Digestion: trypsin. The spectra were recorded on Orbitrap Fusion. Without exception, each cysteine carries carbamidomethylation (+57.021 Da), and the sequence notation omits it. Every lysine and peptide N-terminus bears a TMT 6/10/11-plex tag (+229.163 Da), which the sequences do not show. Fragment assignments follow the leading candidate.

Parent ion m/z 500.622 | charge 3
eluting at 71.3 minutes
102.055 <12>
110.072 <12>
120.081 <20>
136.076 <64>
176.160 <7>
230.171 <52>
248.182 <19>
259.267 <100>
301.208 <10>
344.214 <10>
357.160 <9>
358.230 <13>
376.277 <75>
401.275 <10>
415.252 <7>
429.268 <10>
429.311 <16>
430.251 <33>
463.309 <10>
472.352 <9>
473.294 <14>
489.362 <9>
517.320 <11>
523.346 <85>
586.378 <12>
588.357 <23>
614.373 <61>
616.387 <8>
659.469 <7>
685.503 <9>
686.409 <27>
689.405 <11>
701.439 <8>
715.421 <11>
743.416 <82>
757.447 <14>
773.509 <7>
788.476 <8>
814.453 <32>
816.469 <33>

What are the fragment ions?
376.277 y1 +K
523.346 y2 +F
686.409 y3 +Y
757.447 y4 +A
301.208 b1 +A
430.251 b2 +E
614.373 b4 +AI
743.416 b5 +E
814.453 b6 +A
473.294 a3
586.378 a4
715.421 a5
102.055 imm(E)
120.081 imm(F)
136.076 imm(Y)
230.171 cleaved tag

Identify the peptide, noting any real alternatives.
AEAIEAYFK
Probability correct: 99%

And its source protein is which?
Central glycolytic genes regulator (cggR, O32253), residues 311 to 319.

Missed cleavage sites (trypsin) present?
No site was missed.

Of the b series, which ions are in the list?
b1, b2, b4, b5 and b6.

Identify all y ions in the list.
y1, y2, y3 and y4.